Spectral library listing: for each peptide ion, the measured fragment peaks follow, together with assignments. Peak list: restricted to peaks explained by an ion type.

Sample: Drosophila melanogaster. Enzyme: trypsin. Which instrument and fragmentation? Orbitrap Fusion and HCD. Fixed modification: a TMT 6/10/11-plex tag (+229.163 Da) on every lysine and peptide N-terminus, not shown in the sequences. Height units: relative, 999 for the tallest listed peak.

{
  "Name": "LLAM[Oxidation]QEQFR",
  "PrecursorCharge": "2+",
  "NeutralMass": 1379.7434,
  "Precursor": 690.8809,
  "ms2": [[120.081,43,"F immonium"],[158.093,54,"y_1-NH3"],[175.119,135,"y_1"],[230.170,522,"whole tag"],[305.161,65,"y_2-NH3"],[315.259,174,"a_1"],[343.254,246,"b_1"],[428.343,64,"a_2"],[450.246,102,"y_3"],[456.338,166,"b_2"],[527.376,185,"b_3"],[610.413,107,"b_4-CH4SO"],[658.880,999,"prec-CH4SO(2+)"],[707.348,62,"y_5"],[738.472,85,"b_5-CH4SO"],[790.385,79,"y_6-CH4SO"],[861.422,145,"y_7-CH4SO"],[867.515,95,"b_6-CH4SO"],[974.506,216,"y_8-CH4SO"],[995.573,56,"b_7-CH4SO"]]
}
Match confidence: 0.99

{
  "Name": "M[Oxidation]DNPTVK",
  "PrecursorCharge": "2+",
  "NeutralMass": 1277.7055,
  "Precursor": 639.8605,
  "ms2": [[230.170,187,"whole tag"],[376.276,152,"y_1"],[428.235,155,"b_2-CH4SO"],[475.345,55,"y_2"],[492.233,27,"b_2"],[542.278,94,"b_3-CH4SO"],[576.393,24,"y_3"],[606.277,23,"b_3"],[607.862,999,"prec-CH4SO(2+)"],[673.446,149,"y_4"],[740.379,36,"b_5-CH4SO"],[787.490,97,"y_5"],[839.448,38,"b_6-CH4SO"],[902.517,39,"y_6"]]
}
Match confidence: 0.99

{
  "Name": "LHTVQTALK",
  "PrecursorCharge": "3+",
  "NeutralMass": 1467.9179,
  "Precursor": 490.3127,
  "ms2": [[230.171,417,"whole tag"],[240.661,480,"b_2(2+)"],[282.179,674,"b_3-H2O(2+)"],[291.184,582,"b_3(2+)"],[315.260,146,"a_1"],[331.713,108,"b_4-H2O(2+)"],[340.719,77,"b_4(2+)"],[343.255,440,"b_1"],[376.276,999,"y_1"],[386.250,86,"y_5-H2O(2+)"],[395.743,60,"b_5-H2O(2+)"],[404.748,137,"b_5(2+)"],[446.267,174,"b_6-H2O(2+)"],[452.319,133,"a_2"],[480.314,777,"b_2"],[553.368,94,"a_3"],[560.399,619,"y_3"],[563.352,300,"b_3-H2O"],[581.363,553,"b_3"],[652.437,86,"a_4"],[661.447,595,"y_4"],[662.421,126,"b_4-H2O"],[680.431,287,"b_4"],[771.496,62,"y_5-H2O"],[772.479,219,"y_5-NH3"],[789.506,201,"y_5"]]
}
Match confidence: 0.99